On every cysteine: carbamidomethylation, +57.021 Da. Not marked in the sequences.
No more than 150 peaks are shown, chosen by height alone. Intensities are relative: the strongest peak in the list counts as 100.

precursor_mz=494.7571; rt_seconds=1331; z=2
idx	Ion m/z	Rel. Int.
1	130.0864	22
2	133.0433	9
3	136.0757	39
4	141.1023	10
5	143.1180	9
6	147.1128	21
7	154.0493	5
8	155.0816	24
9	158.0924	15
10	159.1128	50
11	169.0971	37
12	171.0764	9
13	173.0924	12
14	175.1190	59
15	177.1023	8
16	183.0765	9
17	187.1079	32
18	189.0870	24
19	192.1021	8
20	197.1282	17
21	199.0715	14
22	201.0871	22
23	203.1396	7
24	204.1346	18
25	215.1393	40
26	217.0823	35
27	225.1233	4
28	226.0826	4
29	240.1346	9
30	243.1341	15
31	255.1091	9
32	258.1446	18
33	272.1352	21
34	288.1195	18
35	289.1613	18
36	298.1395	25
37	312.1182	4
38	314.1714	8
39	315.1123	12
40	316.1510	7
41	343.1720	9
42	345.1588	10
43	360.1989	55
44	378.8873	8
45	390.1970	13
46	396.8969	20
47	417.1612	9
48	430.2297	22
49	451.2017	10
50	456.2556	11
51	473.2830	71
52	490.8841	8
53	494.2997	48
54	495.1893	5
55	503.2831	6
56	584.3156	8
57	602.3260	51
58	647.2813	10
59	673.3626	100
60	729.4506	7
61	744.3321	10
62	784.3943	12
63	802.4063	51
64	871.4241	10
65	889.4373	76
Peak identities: y6 (673.3626), y8 (889.4373), y4 (473.2830), y1 (175.1190), y3 (360.1989), y7 (802.4063), y5 (602.3260), a2 (159.1128), internal-EL-CO (215.1393), b2-H2O (169.0971), internal-SE (217.0823), b2 (187.1079), b3-H2O (298.1395), internal-SE-CO (189.0870), internal-EA (201.0871), y2-NH3 (272.1352), y2 (289.1613), internal-SEA (288.1195), y1-NH3 (158.0924), internal-EL (243.1341), internal-SE-H2O (199.0715), internal-EA-CO (173.0924), y7-H2O (784.3943), y4-NH3 (456.2556), y8-H2O (871.4241), y3-NH3 (343.1720), internal-SEAE (417.1612), internal-EA-H2O (183.0765), internal-AEL (314.1714), y5-H2O (584.3156), b3 (316.1510), internal-EL-H2O (225.1233)
Putative IDs:
1. VSEAELANR, confident, 99%
Elemental formula: C40H69N13O16 | Calculated monoisotopic mass: 987.4985 Da | Share of listed intensity explained: 68% | Stretches of unproven order: none

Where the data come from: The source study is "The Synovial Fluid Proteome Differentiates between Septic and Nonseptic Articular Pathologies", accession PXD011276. Sample origin: Equus caballus. Sample details: material: synovial fluid; health: osteoarthritis; extract: ProteoMiner low-abundance protein enrichment, on-bead tryptic digest. Enzyme: trypsin. MS instrument: Q Exactive.